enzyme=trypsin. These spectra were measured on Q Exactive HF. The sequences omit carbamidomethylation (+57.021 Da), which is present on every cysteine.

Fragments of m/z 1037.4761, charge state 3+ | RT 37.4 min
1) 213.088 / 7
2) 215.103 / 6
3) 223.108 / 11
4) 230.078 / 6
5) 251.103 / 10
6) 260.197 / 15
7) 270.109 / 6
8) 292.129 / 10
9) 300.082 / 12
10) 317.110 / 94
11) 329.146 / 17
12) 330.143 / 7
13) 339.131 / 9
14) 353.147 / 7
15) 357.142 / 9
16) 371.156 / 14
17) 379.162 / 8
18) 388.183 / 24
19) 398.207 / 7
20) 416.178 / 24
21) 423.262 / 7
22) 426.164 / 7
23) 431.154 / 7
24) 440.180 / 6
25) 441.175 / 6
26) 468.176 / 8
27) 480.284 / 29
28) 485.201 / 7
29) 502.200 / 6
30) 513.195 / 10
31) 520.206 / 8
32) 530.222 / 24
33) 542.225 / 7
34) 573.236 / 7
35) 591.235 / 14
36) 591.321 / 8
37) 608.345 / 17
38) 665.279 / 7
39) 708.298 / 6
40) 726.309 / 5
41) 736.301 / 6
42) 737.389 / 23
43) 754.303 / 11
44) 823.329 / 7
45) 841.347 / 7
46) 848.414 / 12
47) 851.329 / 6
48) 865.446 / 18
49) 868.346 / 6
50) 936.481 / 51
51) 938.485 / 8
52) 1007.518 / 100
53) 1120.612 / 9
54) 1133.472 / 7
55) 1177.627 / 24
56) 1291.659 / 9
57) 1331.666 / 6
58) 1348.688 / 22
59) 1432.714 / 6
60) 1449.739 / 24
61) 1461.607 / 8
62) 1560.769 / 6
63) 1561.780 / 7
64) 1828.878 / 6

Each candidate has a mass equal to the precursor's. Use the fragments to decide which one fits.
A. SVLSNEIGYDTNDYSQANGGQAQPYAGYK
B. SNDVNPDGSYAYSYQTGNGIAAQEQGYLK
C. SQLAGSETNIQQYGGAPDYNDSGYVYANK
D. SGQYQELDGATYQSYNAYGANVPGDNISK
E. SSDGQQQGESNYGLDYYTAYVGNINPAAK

B; SNDVNPDGSYAYSYQTGNGIAAQEQGYLK. For the b and y ions, the match counts are 0 for A, 16 for B, 0 for C, 0 for D and 0 for E.

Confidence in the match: 0.99
Annotated peaks:
- internal PD, 213.09
- internal DV, 215.10
- internal SY-CO, 223.11
- internal ND, 230.08
- internal SY, 251.10
- y2, 260.20
- internal PDG, 270.11
- internal YQ, 292.13
- b3-NH3, 300.08
- b3, 317.11
- internal NDV, 329.15
- internal TGNG, 330.14
- internal PDGS, 357.14
- internal SYQ, 379.16
- a4, 388.18
- b4, 416.18
- y3, 423.26
- y4, 480.28
- internal SYAY, 485.20
- b5-NH3, 513.20
- internal PDGSY, 520.21
- b5, 530.22
- internal YSYQ, 542.23
- y5-NH3, 591.32
- y5, 608.35
- y6, 737.39
- y7-NH3, 848.41
- y7, 865.45
- b9-H2O, 868.35
- y8, 936.48
- y9, 1007.52
- y10, 1120.61
- y11, 1177.63
- y12, 1291.66
- y13-NH3, 1331.67
- y13, 1348.69
- y14-NH3, 1432.71
- y14, 1449.74
- y15-NH3, 1560.77
- y15-NH3 isotope, 1561.78